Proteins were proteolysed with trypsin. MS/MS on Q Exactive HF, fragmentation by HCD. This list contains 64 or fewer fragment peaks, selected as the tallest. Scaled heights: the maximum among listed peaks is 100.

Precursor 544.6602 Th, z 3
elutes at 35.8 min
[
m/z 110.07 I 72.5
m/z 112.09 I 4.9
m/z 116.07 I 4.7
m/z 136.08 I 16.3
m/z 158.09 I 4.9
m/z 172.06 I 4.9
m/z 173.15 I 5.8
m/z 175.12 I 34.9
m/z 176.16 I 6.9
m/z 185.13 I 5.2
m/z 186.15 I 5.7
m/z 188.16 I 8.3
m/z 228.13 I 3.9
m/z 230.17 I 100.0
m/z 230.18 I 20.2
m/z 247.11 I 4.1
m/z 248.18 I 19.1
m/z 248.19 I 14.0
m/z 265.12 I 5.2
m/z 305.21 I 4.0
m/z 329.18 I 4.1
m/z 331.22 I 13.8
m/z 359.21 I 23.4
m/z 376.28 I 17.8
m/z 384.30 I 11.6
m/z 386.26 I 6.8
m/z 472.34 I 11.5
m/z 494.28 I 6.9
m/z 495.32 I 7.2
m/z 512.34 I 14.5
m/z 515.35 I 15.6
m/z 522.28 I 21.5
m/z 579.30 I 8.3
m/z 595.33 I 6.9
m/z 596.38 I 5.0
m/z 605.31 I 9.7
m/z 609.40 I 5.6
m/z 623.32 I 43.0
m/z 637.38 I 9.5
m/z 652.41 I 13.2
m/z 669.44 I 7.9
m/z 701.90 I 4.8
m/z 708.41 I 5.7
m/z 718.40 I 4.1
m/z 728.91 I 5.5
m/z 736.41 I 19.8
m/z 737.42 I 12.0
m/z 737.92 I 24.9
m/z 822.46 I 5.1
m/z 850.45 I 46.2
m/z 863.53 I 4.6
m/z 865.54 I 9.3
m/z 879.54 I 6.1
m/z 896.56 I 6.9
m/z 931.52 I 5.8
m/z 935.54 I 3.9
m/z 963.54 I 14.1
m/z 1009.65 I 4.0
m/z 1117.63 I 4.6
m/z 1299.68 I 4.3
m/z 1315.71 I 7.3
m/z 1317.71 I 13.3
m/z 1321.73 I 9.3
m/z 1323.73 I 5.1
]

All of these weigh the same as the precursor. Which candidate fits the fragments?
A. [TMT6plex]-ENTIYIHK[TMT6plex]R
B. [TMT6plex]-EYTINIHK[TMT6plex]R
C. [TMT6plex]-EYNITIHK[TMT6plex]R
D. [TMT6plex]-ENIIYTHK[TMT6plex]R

B, namely [TMT6plex]-EYTINIHK[TMT6plex]R.

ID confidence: firm, 99%
Annotation: immonium H 110.07; immonium R-NH3 112.09; immonium Y 136.08; y1-NH3 158.09; y1 175.12; int(IN) 228.13; tag ion 230.17; int(YT-H2O) 247.11; int(YT) 265.12; int(TIN) 329.18; a1 331.22; b1 359.21; a2 494.28; int(HK[TMT6plex]) 495.32; y2-NH3 515.35; b2 522.28; a3 595.33; b3-H2O 605.31; b3 623.32; y8²⁺ 637.38; y3-NH3 652.41; y3 669.44; a4 708.41; b4-H2O 718.40; b4 736.41; a5 822.46; b5 850.45; y5-NH3 879.54; y5 896.56; a6 935.54; b6 963.54; y6 1009.65